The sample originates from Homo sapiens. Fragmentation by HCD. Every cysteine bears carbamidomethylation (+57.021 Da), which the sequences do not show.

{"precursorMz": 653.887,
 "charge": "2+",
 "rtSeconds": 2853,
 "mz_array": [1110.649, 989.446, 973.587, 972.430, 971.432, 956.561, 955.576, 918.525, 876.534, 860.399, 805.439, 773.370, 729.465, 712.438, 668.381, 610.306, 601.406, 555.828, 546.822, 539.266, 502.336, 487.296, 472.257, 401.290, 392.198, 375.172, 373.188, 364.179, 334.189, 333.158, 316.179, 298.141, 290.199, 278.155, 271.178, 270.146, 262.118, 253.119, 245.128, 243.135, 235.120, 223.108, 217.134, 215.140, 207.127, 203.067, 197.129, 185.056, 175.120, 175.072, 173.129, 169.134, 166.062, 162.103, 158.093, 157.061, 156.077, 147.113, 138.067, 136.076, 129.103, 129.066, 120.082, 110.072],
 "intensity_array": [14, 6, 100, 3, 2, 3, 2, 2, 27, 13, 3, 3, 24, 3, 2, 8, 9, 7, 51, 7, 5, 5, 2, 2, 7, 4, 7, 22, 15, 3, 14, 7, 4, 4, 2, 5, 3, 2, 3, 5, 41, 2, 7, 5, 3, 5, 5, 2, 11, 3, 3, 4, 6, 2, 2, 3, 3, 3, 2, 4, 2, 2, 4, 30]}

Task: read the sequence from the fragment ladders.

The neutral mass is 1305.759 Da for the 2+ precursor at m/z 653.887.

y fragments, read from the C-terminus, starting with one water and one proton (19.018):
y1 175.120: +156.102 = R
y3 401.290: +226.170 = a gap consistent with L/I + L/I
y4 502.336: +101.046 = T
y5 601.406: +99.070 = V
y6 729.465: +128.059 = Q
y7 876.534: +147.069 = F
y8 973.587: +97.053 = P
y9 1110.649: +137.062 = H
Remainder from the last y ion to MH+: 196.12 = a gap consistent with P + V

The b series is read from the N-terminus and starts from a proton (1.007):
b2 197.129: +196.122 = a gap consistent with P + V
b3 334.189: +137.060 = H
b? 805.439: +471.250 = unidentified residues

Reading, N- to C-terminus: <gap 196.122>HPFQVT<gap 226.170>R (unresolved stretches are given as masses).

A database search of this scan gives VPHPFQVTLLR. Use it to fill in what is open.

196.122 = VP (calculated 196.121)
226.170 = LL (calculated 226.168)
Its calculated mass is 1305.756 Da, and the precursor gives 1305.759.

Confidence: very high
What each peak is:
| m/z | ion |
|---|---|
| 110.072 | imm H |
| 120.082 | imm F |
| 158.093 | y1-NH3 |
| 169.134 | a2 |
| 175.120 | y1 |
| 197.129 | b2 |
| 207.127 | internal PH-CO |
| 215.140 | internal TL |
| 217.134 | internal PF-CO |
| 235.120 | internal PH |
| 245.128 | internal PF |
| 271.178 | y2-NH3 |
| 316.179 | b3-H2O |
| 334.189 | b3 |
| 373.188 | internal PFQ |
| 401.290 | y3 |
| 472.257 | internal PFQV |
| 487.296 | y8^2 |
| 502.336 | y4 |
| 546.822 | y9-H2O^2 |
| 555.828 | y9^2 |
| 601.406 | y5 |
| 712.438 | y6-NH3 |
| 729.465 | y6 |
| 805.439 | b7 |
| 876.534 | y7 |
| 955.576 | y8-H2O |
| 956.561 | y8-NH3 |
| 973.587 | y8 |
| 1110.649 | y9 |